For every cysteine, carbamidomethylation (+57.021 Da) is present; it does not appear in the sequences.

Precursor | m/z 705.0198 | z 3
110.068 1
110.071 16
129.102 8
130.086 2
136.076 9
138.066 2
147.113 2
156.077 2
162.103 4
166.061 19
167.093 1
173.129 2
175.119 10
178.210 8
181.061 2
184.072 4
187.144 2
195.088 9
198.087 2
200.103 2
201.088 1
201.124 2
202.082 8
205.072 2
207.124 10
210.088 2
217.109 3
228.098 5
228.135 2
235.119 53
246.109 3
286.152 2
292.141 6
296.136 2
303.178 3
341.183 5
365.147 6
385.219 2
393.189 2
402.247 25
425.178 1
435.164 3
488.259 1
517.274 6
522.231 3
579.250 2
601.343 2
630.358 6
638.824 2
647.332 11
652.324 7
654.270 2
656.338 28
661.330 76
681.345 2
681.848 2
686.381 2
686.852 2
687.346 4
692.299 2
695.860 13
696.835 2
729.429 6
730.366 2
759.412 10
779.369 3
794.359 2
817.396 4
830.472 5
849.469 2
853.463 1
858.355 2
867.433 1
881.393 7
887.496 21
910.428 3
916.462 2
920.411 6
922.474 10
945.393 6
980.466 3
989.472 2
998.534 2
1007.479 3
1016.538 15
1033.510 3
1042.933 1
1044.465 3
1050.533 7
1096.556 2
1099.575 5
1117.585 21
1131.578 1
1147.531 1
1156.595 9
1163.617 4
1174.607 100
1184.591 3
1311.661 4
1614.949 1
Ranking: no peptide assigned
Precursor neutral mass: 2112.038 Da

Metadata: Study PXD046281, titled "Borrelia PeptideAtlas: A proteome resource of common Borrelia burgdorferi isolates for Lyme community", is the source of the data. The sample was taken from Borreliella burgdorferi. Sample conditions: run type: fraction series; strain: B31-5A4; extract: total proteome, high pH reversed-phase fractionation; fraction: fraction 2.